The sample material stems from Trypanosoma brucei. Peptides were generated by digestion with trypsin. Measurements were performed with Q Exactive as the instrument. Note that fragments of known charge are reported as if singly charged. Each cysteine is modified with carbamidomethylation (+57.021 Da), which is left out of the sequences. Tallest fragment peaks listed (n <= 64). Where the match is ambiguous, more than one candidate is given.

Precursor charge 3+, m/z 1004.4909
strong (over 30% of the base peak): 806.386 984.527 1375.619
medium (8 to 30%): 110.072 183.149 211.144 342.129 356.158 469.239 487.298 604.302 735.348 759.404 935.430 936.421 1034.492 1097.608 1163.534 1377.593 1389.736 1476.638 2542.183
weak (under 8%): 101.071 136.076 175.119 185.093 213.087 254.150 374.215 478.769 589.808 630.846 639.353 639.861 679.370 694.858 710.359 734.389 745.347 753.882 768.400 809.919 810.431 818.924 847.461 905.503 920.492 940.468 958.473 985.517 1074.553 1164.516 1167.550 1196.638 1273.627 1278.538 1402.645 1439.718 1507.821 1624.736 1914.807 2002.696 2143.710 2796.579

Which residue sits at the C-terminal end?
That is arginine (R).

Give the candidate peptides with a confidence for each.
1. LPSGNPLPAHLYQFTPDEVEAMTEAQR, probability 0.99

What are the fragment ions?
- y1, 175.119
- y3, 374.215
- y5, 604.302
- y6, 735.348
- y7, 806.386
- y8, 935.430
- y9, 1034.492
- y10, 1163.534
- y11, 1278.538
- y12, 1375.619
- y13, 1476.638
- b2, 211.144
- b5, 469.239
- b7, 679.370
- b9, 847.461
- b10, 984.527
- b11, 1097.608
- b12++, 630.846
- b13++, 694.858
- b14++, 768.400
- b15++, 818.924
- b8-NH3, 759.404
- b15-H2O++, 809.919
- a2, 183.149
- int. PS, 185.093
- int. PD, 213.087
- int. PDE, 342.129
- int. PSGN, 356.158
- int. PAHLYQ, 710.359
- immonium Q, 101.071
- immonium H, 110.072
- immonium Y, 136.076

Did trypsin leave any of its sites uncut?
It has none.

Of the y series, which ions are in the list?
y1, y3, y5, y6, y7, y8, y9, y10, y11, y12 and y13.